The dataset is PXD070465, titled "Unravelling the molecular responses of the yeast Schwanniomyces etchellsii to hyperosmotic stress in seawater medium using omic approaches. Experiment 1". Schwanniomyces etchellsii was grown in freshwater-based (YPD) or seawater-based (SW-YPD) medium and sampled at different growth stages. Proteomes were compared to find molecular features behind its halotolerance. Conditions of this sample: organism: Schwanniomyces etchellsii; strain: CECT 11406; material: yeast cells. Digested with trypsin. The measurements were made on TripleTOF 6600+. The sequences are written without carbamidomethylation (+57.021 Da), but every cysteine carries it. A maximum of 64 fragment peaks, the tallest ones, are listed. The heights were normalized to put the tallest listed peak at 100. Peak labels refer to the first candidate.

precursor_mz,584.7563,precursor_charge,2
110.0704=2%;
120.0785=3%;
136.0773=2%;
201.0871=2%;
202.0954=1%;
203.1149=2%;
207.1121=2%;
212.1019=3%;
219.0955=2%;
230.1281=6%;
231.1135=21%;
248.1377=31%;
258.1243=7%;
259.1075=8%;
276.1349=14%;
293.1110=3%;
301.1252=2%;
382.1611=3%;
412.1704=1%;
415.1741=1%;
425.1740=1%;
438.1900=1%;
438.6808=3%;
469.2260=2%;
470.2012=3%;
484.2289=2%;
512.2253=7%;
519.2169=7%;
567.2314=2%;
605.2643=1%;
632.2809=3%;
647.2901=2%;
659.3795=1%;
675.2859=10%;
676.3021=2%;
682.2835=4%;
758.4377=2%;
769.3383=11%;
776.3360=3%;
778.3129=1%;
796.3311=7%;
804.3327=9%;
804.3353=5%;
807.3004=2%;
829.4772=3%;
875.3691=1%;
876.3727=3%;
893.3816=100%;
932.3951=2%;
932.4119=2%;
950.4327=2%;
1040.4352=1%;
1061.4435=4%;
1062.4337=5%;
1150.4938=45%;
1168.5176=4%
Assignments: y2+ at 219.0955; y3+ at 382.1611; y4+ at 519.2169; y5+ at 682.2835; y6+ at 796.3311; y7+ at 893.3816; y8+ at 1040.4352; b2+ at 276.1349; b7+ at 950.4327; y2-H2O+ at 201.0871; y6-H2O+ at 778.3129; y7-H2O+ at 875.3691; y7-H2O++ at 438.1900; y7-NH3++ at 438.6808; b2-H2O+ at 258.1243; b2-NH3+ at 259.1075; b4-H2O+ at 469.2260; b4-NH3+ at 470.2012; b5-H2O+ at 632.2809; b6-H2O+ at 769.3383; b7-H2O+ at 932.4119; b8-H2O+ at 1061.4435; b8-NH3+ at 1062.4337; a2+ at 248.1377; internal-PN at 212.1019; internal-YE at 293.1110; internal-NYH at 415.1741; internal-PNYH at 512.2253; internal-PNYHY at 675.2859; internal-PNYHYE at 804.3327; imm H at 110.0704; imm F at 120.0785; imm Y at 136.0773
Best candidate: QFPNYHYEA, very strong
Modified residues: none
Molecular formula: C55H69N13O16
Calculated monoisotopic mass: 1167.4985 Da
Mass error: -0.4 ppm
Bond coverage: 7 of 8
Residues whose order the peaks leave open: E8-A9